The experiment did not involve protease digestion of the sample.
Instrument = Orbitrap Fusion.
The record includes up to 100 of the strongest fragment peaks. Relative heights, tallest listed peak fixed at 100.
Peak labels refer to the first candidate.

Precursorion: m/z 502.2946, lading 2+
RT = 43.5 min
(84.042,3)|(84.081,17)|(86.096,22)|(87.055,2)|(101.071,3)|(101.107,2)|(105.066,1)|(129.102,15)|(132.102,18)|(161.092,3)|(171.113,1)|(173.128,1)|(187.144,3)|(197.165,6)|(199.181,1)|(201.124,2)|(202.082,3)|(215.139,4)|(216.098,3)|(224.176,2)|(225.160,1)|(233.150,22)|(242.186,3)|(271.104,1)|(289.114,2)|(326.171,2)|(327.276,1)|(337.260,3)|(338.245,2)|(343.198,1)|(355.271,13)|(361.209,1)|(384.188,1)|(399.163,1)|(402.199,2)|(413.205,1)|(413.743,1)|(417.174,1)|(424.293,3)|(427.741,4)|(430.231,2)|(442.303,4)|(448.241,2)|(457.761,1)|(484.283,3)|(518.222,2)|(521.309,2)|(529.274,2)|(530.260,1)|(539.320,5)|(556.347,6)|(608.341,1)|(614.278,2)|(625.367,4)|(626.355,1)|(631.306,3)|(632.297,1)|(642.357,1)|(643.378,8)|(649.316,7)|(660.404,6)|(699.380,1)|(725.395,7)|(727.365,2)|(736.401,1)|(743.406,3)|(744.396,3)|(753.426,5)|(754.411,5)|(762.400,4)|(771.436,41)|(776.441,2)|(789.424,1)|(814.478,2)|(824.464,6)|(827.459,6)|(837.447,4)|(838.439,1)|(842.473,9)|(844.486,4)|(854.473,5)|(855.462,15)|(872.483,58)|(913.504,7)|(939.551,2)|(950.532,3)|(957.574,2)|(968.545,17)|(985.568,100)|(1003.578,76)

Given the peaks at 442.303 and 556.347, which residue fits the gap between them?
The step is 114.044; asparagine (N) has residue mass 114.043 and matches it.

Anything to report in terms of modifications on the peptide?
No.

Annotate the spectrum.
132.102	y1 +L
233.150	y2 +T
361.209	y3 +Q
448.241	y4 +S
649.316	y6 +SN
762.400	y7 +L
242.186	b2 +KL
355.271	b3 +L
442.303	b4 +S
556.347	b5 +N
643.378	b6 +S
771.436	b7 +Q
872.483	b8 +T
215.139	y2-18
343.198	y3-18
430.231	y4-18
631.306	y6-18
744.396	y7-18
224.176	b2-18
225.160	b2-17
337.260	b3-18
338.245	b3-17
424.293	b4-18
539.320	b5-17
625.367	b6-18
626.355	b6-17
753.426	b7-18
754.411	b7-17
854.473	b8-18
855.462	b8-17
427.741	b8-18^2
101.107	a1
327.276	a3
844.486	a8
1003.578	precursor
173.128	int(LS-28)
201.124	int(LS)
202.082	int(SN)
216.098	int(SQ)
271.104	int(SNS-18)
289.114	int(SNS)
402.199	int(LSNS)
417.174	int(SNSQ)
84.081	imm K-17
86.096	imm L/I
87.055	imm N
101.071	imm Q

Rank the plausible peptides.
  KLLSNSQTL	99%

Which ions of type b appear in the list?
b2, b3, b4, b5, b6, b7 and b8.